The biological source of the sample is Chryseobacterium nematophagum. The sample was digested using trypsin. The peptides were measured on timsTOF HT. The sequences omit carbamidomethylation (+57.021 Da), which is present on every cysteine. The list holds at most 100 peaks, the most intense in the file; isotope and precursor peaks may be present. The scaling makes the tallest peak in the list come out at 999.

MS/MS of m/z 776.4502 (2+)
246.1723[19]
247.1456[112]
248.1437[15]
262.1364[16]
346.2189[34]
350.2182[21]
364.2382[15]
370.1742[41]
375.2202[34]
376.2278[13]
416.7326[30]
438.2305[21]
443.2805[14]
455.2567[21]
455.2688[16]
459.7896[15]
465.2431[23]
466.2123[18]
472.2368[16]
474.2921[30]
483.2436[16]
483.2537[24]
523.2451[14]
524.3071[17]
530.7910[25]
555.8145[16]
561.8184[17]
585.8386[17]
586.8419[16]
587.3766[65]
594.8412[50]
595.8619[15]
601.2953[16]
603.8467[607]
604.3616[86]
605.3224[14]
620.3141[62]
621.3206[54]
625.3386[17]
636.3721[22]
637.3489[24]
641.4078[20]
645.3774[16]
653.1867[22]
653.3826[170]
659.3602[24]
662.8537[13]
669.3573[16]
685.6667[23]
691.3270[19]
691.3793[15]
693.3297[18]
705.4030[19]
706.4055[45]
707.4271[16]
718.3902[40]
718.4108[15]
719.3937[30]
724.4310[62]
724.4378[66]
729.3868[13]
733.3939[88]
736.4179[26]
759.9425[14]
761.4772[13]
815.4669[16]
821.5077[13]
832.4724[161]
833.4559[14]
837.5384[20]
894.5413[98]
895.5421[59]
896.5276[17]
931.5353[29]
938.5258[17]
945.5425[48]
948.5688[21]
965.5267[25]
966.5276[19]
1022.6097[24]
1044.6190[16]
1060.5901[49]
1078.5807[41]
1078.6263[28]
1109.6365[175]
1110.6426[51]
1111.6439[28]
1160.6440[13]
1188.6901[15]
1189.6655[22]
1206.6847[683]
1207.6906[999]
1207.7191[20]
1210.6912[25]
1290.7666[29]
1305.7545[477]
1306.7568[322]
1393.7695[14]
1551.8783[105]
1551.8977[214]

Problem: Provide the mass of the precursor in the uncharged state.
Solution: The value is 1550.886 Da, the product of (m/z − 1.00728) and 2.

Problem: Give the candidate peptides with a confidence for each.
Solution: FVVPSQGIHLVLDK (99%)

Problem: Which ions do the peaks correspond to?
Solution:
247.15,b2
262.14,y2
346.22,b3
350.22,int(HLV)
364.24,int(IHL)
370.17,int(PSQG)
375.22,y3
474.29,y4
483.25,int(PSQGI)
587.38,y5
594.84,y11-H2O++
603.85,y11++
620.31,int(PSQGIH)
653.38,y12++
724.44,y6
894.54,y8
895.54,y8 M+1
965.53,b9
966.53,b9 M+1
1022.61,y9
1060.59,b10-H2O
1109.64,y10
1110.64,y10 M+1
1111.64,y10 M+2
1160.64,b11-NH3
1188.69,y11-H2O
1189.67,y11-NH3
1206.68,y11
1207.69,y11 M+1
1290.77,b12
1305.75,y12
1306.76,y12 M+1
1551.90,prec